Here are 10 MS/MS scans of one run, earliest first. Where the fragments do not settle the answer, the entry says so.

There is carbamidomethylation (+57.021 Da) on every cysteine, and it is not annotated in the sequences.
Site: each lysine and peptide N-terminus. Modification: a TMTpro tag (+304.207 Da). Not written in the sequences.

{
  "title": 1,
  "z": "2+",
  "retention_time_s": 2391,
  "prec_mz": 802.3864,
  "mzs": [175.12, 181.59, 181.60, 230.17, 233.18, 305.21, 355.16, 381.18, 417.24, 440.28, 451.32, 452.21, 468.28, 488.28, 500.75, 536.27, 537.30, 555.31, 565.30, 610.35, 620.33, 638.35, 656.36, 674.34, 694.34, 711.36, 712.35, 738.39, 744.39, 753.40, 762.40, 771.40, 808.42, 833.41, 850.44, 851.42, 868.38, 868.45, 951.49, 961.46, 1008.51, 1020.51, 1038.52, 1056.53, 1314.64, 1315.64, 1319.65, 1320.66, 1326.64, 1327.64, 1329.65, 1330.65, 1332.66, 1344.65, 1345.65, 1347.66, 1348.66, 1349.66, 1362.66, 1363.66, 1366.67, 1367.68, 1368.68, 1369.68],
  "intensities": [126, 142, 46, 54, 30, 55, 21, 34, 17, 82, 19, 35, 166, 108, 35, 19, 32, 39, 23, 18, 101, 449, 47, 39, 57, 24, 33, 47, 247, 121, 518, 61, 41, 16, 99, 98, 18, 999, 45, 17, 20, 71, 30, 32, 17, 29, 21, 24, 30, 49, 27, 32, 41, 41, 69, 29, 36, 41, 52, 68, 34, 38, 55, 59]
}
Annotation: y1 +R (175.12) | y3 +LE (417.24) | y4 +A (488.28) | y6 +GE (674.34) | y7 +P (771.40) | y8 +P (868.45) | b1 +Y (468.28) | b2 +S (555.31) | y8-H2O (850.44) | y8-NH3 (851.42) | y9-H3PO4 (951.49) | y10-H3PO4 (1038.52) | b2-H2O (537.30) | b3-H3PO4 (638.35) | a1 (440.28) | p-H3PO4^2 (753.40) | internal PGEA (355.16) | internal PPGE (381.18) | internal PPGEA (452.21) | internal PPGEAL (565.30) | whole tag (305.21)
Proposed sequence: YST(ph)PPGEALER - secure, 99%
Elemental formula: C61[13C]7H108N15[15N]2O25P
Error: -2.1 ppm

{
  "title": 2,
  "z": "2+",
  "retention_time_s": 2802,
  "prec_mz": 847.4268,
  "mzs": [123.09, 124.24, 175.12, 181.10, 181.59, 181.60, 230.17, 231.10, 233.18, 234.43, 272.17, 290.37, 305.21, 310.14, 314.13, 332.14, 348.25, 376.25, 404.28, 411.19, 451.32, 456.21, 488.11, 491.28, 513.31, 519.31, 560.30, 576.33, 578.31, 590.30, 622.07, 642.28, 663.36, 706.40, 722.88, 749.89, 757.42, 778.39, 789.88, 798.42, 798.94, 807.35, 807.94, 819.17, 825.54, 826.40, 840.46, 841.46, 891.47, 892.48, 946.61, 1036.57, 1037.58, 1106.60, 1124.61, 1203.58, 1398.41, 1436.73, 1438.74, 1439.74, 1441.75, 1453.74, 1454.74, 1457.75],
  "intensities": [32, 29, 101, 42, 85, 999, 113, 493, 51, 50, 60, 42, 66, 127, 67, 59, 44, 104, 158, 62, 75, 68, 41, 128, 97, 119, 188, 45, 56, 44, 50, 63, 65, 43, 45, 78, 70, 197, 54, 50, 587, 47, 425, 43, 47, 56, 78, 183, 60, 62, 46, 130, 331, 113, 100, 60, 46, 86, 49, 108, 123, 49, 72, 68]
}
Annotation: y1 +R (175.12) | y2 +P (272.17) | y4 +QL (513.31) | y7 +PTE (840.46) | y9 +PV (1036.57) | y10 +S(ph) (1203.58) | b1 +A (376.25) | b2 +D (491.28) | b3-H3PO4 (560.30) | a1 (348.25) | whole tag (305.21)
Proposed sequence: ADS(ph)PVPTEQLPR - probable, 90%
Elemental formula: C64[13C]7H118N17[15N]2O26P
Error: -1.1 ppm

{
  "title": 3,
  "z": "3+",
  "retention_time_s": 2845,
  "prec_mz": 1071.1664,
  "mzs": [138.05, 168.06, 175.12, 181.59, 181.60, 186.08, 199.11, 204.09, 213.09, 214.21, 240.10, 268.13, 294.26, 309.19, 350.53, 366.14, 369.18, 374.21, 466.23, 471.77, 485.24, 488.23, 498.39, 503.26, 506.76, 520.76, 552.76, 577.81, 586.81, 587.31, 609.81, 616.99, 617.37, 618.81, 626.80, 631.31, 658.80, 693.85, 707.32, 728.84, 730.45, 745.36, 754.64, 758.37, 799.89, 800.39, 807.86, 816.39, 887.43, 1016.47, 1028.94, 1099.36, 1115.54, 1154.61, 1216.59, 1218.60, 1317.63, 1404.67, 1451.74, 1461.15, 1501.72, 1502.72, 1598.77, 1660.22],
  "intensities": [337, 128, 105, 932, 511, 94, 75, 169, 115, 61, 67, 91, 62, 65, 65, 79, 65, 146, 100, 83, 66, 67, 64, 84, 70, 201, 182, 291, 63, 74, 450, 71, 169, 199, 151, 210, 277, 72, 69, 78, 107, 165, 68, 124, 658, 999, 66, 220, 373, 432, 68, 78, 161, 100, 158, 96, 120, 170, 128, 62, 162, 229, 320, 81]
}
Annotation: y1 +R (175.12) | y3 +QA (374.21) | y4 +E (503.26) | y6 +GA (631.31) | y7 +N (745.36) | y8 +A (816.39) | y9 +A (887.43) | y10 +E (1016.47) | y11 +V (1115.54) | y12 +T (1216.59) | y13 +T (1317.63) | y14 +S (1404.67) | y15 +P (1501.72) | y16 +P (1598.77) | y16^2 (799.89) | b5^2 (488.23) | b6^2 +E (552.76) | b8^2 +PD (658.80) | b9^2 +P (707.32) | y4-H2O (485.24) | b3-H3PO4 (617.37) | b3-H3PO4^2 (309.19) | b4-H3PO4 (730.45) | b8-H3PO4 (1218.60) | b8-H3PO4^2 (609.81) | b10-H3PO4^2 (693.85) | b11-H3PO4^2 (758.37) | internal PD (213.09) | y16^2 13C (800.39) | y15 13C (1502.72)
Proposed sequence: RSS(ph)LM(ox)EPDPAEPPSTTVEAANGAEQAR - uncertain, 55%; alternatively RS(ph)SLM(ox)EPDPAEPPSTTVEAANGAEQAR - uncertain, 40%

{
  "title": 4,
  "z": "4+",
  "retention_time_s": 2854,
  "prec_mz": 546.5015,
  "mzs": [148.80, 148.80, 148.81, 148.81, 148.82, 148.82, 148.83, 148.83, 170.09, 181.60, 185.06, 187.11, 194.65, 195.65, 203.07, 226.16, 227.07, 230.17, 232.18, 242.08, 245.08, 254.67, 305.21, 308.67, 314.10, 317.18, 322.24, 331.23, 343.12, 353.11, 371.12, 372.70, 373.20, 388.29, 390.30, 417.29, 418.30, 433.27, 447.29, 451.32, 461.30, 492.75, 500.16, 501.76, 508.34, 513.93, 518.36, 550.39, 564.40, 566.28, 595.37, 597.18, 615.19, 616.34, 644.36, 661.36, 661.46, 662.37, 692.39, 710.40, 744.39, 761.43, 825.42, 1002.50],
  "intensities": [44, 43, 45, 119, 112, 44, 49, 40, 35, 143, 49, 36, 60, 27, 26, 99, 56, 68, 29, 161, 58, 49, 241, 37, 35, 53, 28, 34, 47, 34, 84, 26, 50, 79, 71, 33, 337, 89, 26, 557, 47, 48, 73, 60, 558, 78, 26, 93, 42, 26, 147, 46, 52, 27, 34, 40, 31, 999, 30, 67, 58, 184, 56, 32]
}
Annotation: y1 +K (451.32) | y1^2 (226.16) | y2 +G (508.34) | y2^2 (254.67) | y3 +S (595.37) | y4 +D (710.40) | y5 +D (825.42) | b1 +I (418.30) | b3 +ED (662.37) | b4 +V (761.43) | y4-H2O (692.39) | b3-H2O (644.36) | b7-H3PO4 (1002.50) | a1 (390.30) | internal DS-H2O (185.06) | internal DS (203.07) | internal ED-H2O (227.07) | internal ED (245.08) | whole tag (305.21)
Proposed sequence: IEDVGS(ph)DEEDDSGK - secure, 99%
Elemental formula: C74[13C]14H142N17[15N]4O40P
Error: -2.0 ppm

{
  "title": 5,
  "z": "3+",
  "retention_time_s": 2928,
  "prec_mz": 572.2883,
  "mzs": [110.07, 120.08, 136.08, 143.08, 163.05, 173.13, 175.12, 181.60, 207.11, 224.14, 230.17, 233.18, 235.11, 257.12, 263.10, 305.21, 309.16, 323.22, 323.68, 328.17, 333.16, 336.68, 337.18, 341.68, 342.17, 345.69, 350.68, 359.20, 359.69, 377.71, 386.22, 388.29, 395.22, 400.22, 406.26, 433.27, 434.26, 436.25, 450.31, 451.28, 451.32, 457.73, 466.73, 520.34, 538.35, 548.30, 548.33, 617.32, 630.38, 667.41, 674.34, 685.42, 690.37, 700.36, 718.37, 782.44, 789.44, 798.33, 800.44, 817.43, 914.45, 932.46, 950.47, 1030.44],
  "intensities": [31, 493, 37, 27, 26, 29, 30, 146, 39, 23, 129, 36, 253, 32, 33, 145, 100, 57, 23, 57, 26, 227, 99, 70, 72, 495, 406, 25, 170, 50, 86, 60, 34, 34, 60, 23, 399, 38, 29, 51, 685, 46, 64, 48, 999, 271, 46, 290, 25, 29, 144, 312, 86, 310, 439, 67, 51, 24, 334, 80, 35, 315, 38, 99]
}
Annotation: y1 +K (451.32) | y2 +S (538.35) | y3 +F (685.42) | y4 +D (800.44) | b1 +E (434.26) | b2 +N (548.30) | b6 (1030.44) | y2-H2O (520.34) | y3-H2O (667.41) | y4-H2O (782.44) | b3-H3PO4 (617.32) | b4-H3PO4 (718.37) | b4-H2O (798.33) | b5-H3PO4 (817.43) | b6-H3PO4 (932.46) | a1 (406.26) | internal FS-CO (207.11) | internal FS (235.11) | internal DF (263.10) | Imm-F (120.08) | whole tag (305.21)
Proposed sequence: ENS(ph)TVDFSK - secure, 98%
Elemental formula: C59[13C]14H118N13[15N]4O27P
Error: -2.4 ppm

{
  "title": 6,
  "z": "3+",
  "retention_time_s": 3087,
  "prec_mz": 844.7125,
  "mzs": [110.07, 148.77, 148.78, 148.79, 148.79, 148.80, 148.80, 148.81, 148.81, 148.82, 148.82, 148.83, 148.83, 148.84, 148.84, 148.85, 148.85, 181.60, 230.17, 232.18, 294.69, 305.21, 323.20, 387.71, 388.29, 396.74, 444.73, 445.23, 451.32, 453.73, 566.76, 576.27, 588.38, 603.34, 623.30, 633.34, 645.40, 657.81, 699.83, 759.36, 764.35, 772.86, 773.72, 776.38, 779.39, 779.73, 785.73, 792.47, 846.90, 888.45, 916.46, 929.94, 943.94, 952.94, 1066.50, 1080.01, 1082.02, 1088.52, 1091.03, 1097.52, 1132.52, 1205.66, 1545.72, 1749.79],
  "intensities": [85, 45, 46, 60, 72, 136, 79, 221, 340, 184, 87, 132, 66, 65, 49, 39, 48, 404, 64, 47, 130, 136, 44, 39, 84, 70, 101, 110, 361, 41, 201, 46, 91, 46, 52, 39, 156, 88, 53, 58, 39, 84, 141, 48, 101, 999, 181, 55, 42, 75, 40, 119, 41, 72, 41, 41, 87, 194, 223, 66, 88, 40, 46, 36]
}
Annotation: y1 +K (451.32) | y2 +H (588.38) | y2^2 (294.69) | y3 +G (645.40) | y3^2 (323.20) | y4 +F (792.47) | y4^2 (396.74) | b6-H3PO4 (888.45) | b6-H3PO4^2 (444.73) | b8-H3PO4 (1132.52) | b8-H3PO4^2 (566.76) | b9-H3PO4^2 (623.30) | Imm-H (110.07) | whole tag (305.21) | b6-H3PO4^2 13C (445.23)
Proposed sequence: AS(ph)RGDDEDIS(ph)TEFGHK - uncertain, 55%; alternatively AS(ph)RGDDEDIST(ph)EFGHK - outside chance, 30%

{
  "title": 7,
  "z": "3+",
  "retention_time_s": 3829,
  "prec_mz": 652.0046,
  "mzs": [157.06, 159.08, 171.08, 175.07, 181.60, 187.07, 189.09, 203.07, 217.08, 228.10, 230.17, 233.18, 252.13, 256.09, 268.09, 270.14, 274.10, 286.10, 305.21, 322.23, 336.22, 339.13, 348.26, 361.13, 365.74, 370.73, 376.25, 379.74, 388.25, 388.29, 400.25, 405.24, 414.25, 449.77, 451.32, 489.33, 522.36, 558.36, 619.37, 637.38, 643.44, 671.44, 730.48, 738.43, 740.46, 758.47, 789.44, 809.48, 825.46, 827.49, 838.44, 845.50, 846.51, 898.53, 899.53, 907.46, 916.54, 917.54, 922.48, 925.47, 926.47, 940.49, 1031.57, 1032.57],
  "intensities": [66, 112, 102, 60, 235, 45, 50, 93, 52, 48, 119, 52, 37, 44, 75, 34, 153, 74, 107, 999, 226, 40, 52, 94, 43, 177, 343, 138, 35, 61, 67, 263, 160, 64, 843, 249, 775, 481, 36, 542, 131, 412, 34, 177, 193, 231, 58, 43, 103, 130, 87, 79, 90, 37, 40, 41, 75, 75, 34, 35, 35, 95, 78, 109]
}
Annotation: y1 +K (451.32) | y2 +A (522.36) | y3 +D (637.38) | y4 +T (738.43) | y5 +S (825.46) | y6 +D (940.49) | b1 +A (376.25) | b2 +L (489.33) | y3-H2O (619.37) | y6-H2O (922.48) | b3-H3PO4 (558.36) | b4-H3PO4 (671.44) | b5-H3PO4 (758.47) | b5-H2O (838.44) | b6-H3PO4 (845.50) | b6-H2O (925.47) | b7-H3PO4 (916.54) | b8-H3PO4 (1031.57) | a1 (348.26) | internal SS-H2O (157.06) | internal SA (159.08) | internal ST-H2O (171.08) | internal SS (175.07) | internal AD (187.07) | internal ST (189.09) | internal DS (203.07) | internal TD (217.08) | internal SAD-H2O (256.09) | internal SAD (274.10) | internal SSAD (361.13) | whole tag (305.21) | b7-H3PO4 13C (917.54) | b6-H2O 13C (926.47)
Proposed sequence: ALS(ph)LSSADSTDAK - secure, 99%
Elemental formula: C67[13C]14H139N16[15N]4O32P
Error: -1.7 ppm

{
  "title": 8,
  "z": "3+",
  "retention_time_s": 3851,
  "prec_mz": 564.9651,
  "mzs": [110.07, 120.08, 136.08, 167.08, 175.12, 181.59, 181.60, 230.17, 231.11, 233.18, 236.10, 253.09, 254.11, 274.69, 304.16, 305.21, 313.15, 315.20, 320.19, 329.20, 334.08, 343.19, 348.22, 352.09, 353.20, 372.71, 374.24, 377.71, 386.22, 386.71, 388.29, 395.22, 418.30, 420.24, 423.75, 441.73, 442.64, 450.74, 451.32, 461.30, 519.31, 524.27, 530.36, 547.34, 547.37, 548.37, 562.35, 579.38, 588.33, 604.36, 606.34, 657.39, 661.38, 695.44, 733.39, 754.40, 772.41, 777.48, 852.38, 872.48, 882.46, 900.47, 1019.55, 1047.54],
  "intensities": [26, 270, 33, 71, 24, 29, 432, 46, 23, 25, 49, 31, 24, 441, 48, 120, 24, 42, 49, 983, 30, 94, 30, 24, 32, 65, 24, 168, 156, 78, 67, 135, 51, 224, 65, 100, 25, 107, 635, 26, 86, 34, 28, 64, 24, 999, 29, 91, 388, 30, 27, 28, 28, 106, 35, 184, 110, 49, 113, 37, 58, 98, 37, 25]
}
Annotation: y1 +K (451.32) | y2 +P (548.37) | y2^2 (274.69) | y3 +F (695.44) | y3^2 (348.22) | b1 +D (420.24) | b2 +V (519.31) | y2-H2O (530.36) | b3-H3PO4 (588.33) | b5-H3PO4 (772.41) | b5-H2O (852.38) | b6-H3PO4 (900.47) | b7-H3PO4 (1047.54) | internal PSQ (313.15) | internal S(ph)PS-H2O (334.08) | internal S(ph)PS (352.09) | Imm-F (120.08) | whole tag (305.21)
Proposed sequence: DVS(ph)PSQFPK - secure, 99%
Elemental formula: C61[13C]14H120N13[15N]4O24P
Error: -2.7 ppm

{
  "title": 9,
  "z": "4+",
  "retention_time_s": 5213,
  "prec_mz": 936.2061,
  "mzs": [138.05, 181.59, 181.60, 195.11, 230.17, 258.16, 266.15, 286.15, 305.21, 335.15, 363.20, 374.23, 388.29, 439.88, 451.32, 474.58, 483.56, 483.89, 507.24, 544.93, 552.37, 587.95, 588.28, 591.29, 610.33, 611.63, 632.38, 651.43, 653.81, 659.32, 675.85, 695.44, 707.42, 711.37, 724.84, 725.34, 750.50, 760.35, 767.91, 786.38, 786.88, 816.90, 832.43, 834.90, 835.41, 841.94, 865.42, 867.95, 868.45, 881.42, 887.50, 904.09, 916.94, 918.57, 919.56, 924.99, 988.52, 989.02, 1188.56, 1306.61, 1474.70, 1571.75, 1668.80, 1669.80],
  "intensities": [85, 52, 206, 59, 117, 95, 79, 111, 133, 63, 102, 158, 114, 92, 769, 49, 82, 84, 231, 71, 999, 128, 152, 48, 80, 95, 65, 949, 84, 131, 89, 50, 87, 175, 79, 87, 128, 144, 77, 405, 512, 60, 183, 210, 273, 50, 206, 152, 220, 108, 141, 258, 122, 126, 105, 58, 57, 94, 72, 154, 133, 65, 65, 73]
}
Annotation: y7 (865.42) | y11 (1306.61) | y11^2 (653.81) | y13 +PA (1474.70) | y14 +P (1571.75) | y14^2 (786.38) | y15 +P (1668.80) | y15^2 (834.90) | b9^2 (659.32) | b9^3 (439.88) | b10^2 +M (724.84) | b10^3 (483.56) | b11^2 +A (760.35) | b11^3 (507.24) | b12^2 +I (816.90) | b12^3 (544.93) | b13^2 +E (881.42) | b13^3 (587.95) | b14^2 +A (916.94) | b14^3 (611.63) | b9-H3PO4^2 (610.33) | b10-H3PO4^2 (675.85) | b11-H3PO4^2 (711.37) | b12-H3PO4^2 (767.91) | b13-H3PO4^2 (832.43) | b14-H3PO4^2 (867.95) | b16-H3PO4^2 (988.52) | internal PPA (266.15) | internal PPPA (363.20) | whole tag (305.21) | b10^3 13C (483.89) | b13^3 13C (588.28) | b10^2 13C (725.34) | y14^2 13C (786.88) | y15^2 13C (835.41) | b14-H3PO4^2 13C (868.45) | b16-H3PO4^2 13C (989.02) | y15 13C (1669.80)
Proposed sequence: S(ph)PARPASEHMAIEALQPPPAPSQEPEVAMYR - probable, 85%
Elemental formula: C154[13C]7H255N42[15N]2O52PS2
Error: -1.7 ppm

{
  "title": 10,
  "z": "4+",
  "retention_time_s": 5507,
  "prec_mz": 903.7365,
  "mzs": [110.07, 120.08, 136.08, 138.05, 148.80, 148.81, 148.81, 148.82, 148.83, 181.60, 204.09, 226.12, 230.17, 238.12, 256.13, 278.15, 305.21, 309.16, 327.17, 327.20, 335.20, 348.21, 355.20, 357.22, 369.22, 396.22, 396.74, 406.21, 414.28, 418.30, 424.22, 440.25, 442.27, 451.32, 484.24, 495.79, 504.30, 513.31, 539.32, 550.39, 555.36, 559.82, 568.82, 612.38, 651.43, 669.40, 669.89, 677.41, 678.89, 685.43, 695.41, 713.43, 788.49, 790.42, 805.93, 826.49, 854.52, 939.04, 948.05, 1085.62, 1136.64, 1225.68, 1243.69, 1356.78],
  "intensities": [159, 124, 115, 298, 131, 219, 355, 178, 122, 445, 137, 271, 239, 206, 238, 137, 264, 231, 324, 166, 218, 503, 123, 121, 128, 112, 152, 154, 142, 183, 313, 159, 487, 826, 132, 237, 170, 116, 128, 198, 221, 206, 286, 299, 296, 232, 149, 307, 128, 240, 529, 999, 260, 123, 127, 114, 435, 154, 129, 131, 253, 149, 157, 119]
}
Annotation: y1 +K (451.32) | y2 +V (550.39) | y3 +T (651.43) | y4 +H (788.49) | b1 +H (442.27) | b2 +L (555.36) | b3 +G (612.38) | b4 +T (713.43) | b4^2 (357.22) | b8 (1136.64) | b8^2 (568.82) | y7-H3PO4 (1085.62) | y9-H3PO4 (1243.69) | y10-H3PO4 (1356.78) | y10-H3PO4^2 (678.89) | y15-H3PO4^2 (948.05) | b4-H2O (695.41) | b4-H2O^2 (348.21) | b5-H2O^2 (396.74) | b7-H2O^2 (495.79) | b8-H2O^2 (559.82) | a1 (414.28) | a4 (685.43) | internal QP (226.12) | internal GTP-H2O (238.12) | internal GTP (256.13) | internal PTQ-H2O (309.16) | internal PTQ (327.17) | internal PSAV (355.20) | internal PPTQ (424.22) | internal PQTL (440.25) | internal PSAVE (484.24) | internal PQTLV (539.32) | Imm-H (110.07) | whole tag (305.21)
Proposed sequence: HLGTPPTQPSAVEPQTLVLGTS(ph)VEHTVK - favoured, 80%; alternatively HLGTPPTQPSAVEPQTLVLGT(ph)SVEHTVK - outside chance, 10%

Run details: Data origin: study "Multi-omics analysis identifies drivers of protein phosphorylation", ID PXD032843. In terms of species, the sample is from Mus musculus. Conditions of this sample: strain: Collaborative Cross strains (mixed in multiplex); material: heart; treatment: fasted 6 hours; extract: Fe-NTA phosphopeptide enrichment; multiplexed samples: male and female mice of 58 Collaborative Cross strains plus pooled reference. Digested with trypsin. MS2 fragmentation method: HCD.